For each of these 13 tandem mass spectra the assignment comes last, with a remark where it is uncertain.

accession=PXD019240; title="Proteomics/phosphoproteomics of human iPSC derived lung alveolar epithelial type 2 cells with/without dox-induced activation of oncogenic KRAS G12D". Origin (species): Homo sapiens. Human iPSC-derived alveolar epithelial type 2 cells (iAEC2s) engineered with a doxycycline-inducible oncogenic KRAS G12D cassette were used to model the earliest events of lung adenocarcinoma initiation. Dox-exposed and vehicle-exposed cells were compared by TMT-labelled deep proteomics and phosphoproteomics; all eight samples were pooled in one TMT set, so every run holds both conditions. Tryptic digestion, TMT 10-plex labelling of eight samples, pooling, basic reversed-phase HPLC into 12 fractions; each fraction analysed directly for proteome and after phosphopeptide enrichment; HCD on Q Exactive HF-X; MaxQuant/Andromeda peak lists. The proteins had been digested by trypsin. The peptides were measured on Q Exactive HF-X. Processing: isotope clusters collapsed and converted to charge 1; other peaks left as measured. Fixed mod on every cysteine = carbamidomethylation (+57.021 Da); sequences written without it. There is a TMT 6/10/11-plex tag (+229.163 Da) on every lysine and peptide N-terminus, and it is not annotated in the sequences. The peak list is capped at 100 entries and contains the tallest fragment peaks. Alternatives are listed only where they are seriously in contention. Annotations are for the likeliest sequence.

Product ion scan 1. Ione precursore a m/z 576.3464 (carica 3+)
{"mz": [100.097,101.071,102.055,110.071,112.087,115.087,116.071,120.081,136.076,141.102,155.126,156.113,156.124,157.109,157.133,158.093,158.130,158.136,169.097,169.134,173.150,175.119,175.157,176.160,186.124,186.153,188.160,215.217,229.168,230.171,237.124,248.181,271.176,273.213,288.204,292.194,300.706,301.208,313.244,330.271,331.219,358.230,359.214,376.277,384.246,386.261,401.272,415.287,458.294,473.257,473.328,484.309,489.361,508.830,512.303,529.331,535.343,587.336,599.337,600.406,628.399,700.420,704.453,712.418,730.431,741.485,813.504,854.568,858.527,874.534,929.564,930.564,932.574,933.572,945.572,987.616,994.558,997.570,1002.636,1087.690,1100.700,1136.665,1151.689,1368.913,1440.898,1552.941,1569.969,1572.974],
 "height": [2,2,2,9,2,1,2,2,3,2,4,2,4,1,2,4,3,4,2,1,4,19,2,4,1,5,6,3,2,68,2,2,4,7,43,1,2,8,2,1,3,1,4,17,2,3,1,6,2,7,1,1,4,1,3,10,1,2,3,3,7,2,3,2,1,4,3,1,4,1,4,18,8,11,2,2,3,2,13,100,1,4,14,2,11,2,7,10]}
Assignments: no ion series assigned
Suggested sequence: no reliable match
Precursor neutral mass: 1726.017 Da

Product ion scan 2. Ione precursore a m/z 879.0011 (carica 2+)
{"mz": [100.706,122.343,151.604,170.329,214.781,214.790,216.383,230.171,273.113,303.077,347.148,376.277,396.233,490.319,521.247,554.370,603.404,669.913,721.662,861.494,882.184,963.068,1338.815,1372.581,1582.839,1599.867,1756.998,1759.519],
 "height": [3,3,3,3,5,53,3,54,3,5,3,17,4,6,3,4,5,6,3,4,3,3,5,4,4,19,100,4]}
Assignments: no ion series assigned
Suggested sequence: not identified
Precursor neutral mass: 1755.988 Da

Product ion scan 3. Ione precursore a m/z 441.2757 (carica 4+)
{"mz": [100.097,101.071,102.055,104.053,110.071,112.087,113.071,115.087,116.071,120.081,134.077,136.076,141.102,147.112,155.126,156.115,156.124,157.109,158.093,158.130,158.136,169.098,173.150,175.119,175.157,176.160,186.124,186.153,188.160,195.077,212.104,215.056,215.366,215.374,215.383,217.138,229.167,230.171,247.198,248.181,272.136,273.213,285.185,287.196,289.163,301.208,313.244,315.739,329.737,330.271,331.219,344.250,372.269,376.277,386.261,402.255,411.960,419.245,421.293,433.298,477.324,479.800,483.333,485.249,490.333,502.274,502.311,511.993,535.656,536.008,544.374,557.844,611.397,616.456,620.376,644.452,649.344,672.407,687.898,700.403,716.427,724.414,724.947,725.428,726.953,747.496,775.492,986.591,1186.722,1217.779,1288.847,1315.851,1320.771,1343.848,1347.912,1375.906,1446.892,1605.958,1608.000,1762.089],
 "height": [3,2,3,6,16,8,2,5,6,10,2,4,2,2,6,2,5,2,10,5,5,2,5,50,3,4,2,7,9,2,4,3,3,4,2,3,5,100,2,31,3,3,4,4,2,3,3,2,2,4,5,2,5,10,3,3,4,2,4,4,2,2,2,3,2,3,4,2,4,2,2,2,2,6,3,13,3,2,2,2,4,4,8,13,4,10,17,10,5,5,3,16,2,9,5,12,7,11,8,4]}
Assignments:
  104.053 imm(M)
  112.087 imm(R-NH3)
  157.109 y1-H2O+
  158.093 y1-NH3+
  175.119 y1+
  230.171 cleaved tag
  287.196 b1+
  419.245 y3+
  616.456 a2+
  644.452 b2+
  700.403 KMPN internal
  747.496 a3+
  775.492 b3+
  986.591 b5+
  1315.851 a6+
  1343.848 b6+
  1762.089 precursor+
Suggested sequence: GKMPNKMIR
Est. probability: 80%
Precursor neutral mass: 1761.074 Da

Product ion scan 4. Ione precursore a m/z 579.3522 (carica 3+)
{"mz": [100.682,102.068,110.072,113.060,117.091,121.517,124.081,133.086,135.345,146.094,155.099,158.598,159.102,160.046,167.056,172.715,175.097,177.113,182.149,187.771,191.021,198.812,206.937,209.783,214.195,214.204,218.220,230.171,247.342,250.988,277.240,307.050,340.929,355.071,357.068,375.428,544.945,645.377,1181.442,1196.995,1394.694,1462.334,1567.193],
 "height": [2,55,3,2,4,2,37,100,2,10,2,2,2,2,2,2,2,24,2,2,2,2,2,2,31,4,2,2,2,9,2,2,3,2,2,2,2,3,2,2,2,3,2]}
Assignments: no ion series assigned
Suggested sequence: none found
Precursor neutral mass: 1735.035 Da

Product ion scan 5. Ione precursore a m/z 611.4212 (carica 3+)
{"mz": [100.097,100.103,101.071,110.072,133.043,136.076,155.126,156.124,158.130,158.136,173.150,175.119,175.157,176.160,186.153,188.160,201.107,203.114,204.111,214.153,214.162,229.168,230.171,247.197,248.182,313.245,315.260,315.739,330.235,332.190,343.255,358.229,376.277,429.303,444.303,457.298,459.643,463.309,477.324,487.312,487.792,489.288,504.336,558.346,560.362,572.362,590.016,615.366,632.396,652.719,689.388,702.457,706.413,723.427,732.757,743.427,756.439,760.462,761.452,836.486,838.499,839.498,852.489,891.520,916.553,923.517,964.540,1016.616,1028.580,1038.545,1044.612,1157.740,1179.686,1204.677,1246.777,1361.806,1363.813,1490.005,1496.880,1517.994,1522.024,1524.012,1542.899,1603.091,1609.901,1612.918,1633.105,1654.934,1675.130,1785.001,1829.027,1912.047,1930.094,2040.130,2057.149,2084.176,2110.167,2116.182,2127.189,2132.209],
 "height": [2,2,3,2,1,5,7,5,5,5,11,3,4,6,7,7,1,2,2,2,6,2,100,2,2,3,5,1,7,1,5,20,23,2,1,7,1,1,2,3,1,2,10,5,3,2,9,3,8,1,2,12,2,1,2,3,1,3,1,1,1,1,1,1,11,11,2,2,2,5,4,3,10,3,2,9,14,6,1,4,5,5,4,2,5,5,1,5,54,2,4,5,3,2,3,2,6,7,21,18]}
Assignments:
  101.071 imm(Q)
  230.171 cleaved tag
  315.260 a1+
  343.255 b1+
  376.277 y1+
  444.303 b2+
  572.362 b3+
  1490.005 y7+
Suggested sequence: ITQVAKKK
Est. probability: 30%
Precursor neutral mass: 1831.242 Da

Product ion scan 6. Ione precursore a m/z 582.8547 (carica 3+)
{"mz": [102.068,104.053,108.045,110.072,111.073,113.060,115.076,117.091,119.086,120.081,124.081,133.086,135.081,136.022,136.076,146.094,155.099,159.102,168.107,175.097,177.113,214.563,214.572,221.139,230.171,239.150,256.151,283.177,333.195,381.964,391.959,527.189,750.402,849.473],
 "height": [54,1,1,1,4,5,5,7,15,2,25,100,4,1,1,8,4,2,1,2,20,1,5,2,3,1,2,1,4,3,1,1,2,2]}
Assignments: no ion series assigned
Suggested sequence: none found
Precursor neutral mass: 1745.542 Da

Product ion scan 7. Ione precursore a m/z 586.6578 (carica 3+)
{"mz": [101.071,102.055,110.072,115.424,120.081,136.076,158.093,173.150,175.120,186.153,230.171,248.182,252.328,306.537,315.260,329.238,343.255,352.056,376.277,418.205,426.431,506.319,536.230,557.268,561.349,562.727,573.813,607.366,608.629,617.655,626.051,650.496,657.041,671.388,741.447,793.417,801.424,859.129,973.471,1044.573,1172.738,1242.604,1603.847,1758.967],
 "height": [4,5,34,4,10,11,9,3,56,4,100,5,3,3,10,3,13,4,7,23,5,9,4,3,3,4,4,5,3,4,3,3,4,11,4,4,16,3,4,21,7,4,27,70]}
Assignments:
  101.071 imm(Q)
  120.081 imm(F)
  136.076 imm(Y)
  158.093 y1-NH3+
  175.120 y1+
  230.171 cleaved tag
  315.260 a1+
  343.255 b1+
  418.205 y3+
  506.319 b2+
  607.366 b3+
Suggested sequence: IYTFNKDQDR
Est. probability: 65%
Precursor neutral mass: 1756.952 Da

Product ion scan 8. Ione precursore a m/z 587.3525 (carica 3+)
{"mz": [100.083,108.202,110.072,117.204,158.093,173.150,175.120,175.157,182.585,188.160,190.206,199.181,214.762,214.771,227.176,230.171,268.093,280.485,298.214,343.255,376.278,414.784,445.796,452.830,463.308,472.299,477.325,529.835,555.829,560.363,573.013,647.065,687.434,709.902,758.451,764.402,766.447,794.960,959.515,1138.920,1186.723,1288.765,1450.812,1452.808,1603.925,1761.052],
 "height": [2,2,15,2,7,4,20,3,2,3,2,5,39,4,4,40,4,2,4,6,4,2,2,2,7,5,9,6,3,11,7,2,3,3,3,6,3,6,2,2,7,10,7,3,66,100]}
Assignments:
  158.093 y1-NH3+
  175.120 y1+
  230.171 cleaved tag
  343.255 b1+
  472.299 b2+
  529.835 b5++
  1186.723 b6+
  1288.765 y9+
Suggested sequence: IETQKQTLNAR
Est. probability: 75%
Precursor neutral mass: 1759.036 Da

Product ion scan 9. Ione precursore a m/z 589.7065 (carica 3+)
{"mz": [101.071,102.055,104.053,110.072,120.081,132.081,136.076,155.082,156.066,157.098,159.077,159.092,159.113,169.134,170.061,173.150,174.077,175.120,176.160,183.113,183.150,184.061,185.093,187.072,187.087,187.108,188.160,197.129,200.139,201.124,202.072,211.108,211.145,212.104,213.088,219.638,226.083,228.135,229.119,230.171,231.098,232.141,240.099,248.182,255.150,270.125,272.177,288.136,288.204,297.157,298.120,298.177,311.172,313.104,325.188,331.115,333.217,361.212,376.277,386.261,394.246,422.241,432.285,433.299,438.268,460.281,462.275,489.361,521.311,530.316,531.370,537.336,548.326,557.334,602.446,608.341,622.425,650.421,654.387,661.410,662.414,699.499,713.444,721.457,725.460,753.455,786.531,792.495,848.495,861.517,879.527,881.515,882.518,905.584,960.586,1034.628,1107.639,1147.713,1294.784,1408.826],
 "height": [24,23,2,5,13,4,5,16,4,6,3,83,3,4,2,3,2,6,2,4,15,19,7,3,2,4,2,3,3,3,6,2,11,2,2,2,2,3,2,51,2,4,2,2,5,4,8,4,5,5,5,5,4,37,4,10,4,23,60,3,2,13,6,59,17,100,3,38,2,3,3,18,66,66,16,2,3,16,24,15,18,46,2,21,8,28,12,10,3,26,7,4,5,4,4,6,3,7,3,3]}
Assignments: no ion series assigned
Suggested sequence: unidentified
Precursor neutral mass: 1766.098 Da

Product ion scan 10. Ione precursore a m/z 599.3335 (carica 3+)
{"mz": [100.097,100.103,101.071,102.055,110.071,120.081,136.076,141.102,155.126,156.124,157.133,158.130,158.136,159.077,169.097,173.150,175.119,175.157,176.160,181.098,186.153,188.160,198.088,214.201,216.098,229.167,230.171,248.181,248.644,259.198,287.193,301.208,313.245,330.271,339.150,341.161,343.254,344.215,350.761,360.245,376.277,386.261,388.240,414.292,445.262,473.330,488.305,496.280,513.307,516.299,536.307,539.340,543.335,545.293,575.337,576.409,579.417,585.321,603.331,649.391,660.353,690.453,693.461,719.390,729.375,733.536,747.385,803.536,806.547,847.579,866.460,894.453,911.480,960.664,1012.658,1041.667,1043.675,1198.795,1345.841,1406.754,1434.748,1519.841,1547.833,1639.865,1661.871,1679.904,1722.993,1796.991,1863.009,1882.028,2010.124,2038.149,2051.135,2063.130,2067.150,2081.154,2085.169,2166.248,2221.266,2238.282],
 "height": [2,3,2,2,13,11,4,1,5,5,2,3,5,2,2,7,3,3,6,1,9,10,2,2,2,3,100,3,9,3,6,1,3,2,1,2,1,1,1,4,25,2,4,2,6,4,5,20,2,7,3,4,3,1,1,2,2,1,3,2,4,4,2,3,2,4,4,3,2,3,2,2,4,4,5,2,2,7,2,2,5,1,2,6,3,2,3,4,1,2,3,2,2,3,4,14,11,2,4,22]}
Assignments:
  102.055 imm(E)
  230.171 cleaved tag
  287.193 y3-NH3++
  344.215 b1+
  376.277 y1+
  445.262 b2+
  488.305 a3+
  516.299 b3+
  575.337 a4+
  585.321 b4-H2O+
  603.331 b4+
Suggested sequence: NTASLEM(ox)VDTIK
Est. probability: 35%
Precursor neutral mass: 1794.979 Da

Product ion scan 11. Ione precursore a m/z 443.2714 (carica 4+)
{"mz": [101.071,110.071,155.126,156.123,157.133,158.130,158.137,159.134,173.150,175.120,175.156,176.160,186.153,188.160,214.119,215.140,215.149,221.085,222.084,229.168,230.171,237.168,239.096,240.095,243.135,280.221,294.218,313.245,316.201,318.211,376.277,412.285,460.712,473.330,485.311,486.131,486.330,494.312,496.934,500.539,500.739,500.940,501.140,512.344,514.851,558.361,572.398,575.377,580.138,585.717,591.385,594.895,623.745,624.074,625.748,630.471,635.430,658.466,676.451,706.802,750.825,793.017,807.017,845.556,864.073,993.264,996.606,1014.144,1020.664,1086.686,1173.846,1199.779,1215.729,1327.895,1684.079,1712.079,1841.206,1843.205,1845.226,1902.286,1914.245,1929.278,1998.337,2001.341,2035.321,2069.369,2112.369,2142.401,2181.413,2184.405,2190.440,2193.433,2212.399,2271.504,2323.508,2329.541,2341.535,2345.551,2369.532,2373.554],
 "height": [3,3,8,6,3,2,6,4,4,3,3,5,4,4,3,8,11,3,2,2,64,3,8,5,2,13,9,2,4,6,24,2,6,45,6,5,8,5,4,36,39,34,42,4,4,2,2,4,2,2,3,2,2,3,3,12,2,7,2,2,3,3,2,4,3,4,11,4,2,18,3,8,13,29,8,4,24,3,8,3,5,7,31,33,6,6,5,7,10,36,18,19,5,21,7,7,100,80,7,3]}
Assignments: no ion series assigned
Suggested sequence: no peptide assigned
Precursor neutral mass: 1769.056 Da

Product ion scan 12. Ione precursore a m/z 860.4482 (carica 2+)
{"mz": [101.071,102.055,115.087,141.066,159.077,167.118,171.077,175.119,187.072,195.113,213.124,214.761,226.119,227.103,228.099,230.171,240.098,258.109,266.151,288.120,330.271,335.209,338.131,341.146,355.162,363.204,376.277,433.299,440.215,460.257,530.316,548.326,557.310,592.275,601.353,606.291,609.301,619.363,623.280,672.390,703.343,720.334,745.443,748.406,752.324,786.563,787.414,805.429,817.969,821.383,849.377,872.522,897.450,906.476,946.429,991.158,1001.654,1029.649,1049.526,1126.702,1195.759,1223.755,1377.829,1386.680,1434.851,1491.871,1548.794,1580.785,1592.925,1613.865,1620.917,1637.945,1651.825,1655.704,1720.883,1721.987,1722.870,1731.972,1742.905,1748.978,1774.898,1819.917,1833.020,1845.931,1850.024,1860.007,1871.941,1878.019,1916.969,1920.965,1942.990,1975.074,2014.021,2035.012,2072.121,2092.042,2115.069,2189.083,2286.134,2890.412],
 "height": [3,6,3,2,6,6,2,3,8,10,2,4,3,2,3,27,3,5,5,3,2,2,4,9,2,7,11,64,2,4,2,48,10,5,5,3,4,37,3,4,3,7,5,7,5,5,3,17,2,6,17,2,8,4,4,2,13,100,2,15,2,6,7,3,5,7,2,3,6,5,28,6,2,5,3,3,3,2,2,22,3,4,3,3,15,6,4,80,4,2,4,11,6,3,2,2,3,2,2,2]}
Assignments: no ion series assigned
Suggested sequence: not identified
Precursor neutral mass: 1718.882 Da

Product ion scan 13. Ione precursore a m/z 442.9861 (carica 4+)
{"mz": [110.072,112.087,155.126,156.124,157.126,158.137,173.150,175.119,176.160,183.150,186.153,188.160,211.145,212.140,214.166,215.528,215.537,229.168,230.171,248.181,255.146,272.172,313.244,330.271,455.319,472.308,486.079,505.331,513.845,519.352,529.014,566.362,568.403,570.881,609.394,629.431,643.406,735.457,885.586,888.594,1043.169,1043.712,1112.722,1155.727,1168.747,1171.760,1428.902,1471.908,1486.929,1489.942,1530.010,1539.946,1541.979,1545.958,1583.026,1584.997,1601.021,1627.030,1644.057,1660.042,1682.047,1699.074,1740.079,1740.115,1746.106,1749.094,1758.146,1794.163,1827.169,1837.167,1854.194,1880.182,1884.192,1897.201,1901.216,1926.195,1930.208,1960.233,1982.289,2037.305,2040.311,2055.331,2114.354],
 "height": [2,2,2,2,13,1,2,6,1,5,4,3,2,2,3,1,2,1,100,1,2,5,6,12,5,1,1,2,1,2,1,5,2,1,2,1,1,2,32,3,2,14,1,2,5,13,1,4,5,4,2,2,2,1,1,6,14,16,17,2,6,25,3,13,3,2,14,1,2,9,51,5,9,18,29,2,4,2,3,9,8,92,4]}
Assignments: no ion series assigned
Suggested sequence: unidentified
Precursor neutral mass: 1767.915 Da